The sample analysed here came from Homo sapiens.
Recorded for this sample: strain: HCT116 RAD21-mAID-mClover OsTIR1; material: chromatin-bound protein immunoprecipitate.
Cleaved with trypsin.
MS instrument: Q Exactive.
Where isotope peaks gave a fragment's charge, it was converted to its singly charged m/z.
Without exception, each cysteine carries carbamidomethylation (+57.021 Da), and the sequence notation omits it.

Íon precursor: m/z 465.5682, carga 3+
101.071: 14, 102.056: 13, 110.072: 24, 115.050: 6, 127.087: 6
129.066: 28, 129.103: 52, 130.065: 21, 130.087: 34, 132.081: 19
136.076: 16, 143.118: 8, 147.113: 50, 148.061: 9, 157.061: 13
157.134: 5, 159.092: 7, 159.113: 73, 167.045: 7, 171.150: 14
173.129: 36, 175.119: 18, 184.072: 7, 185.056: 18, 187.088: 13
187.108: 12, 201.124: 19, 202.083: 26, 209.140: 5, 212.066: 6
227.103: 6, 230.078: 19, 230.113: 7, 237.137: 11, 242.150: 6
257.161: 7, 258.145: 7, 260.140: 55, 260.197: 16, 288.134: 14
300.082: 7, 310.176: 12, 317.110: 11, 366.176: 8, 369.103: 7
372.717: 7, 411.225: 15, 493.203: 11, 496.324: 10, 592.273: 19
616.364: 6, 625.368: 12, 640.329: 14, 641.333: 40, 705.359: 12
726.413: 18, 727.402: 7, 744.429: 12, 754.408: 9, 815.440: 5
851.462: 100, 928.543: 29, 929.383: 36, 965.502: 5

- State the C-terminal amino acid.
  K, lysine.

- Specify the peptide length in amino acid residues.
  Its length is 12 residues.

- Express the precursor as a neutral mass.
  By the relation M = (m/z − 1.00728) × 3, M is 1393.683 Da.

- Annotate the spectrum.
  147.113: y1
260.197: y2
496.324: y4
625.368: y5
754.408: y6
851.462: y7
965.502: y8
201.124: b2
129.103: y1-H2O
130.087: y1-NH3
173.129: a2
317.110: int. SND
366.176: int. EHV
493.203: int. PEEH
592.273: int. PEEHV
705.359: int. PEEHVL
102.056: Imm-E
110.072: Imm-H

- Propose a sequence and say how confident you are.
  ISNDNPEEHVLK (0.99)

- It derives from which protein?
  Activity-dependent neuroprotector homeobox protein (ADNP, Q9H2P0), residues 903 to 914.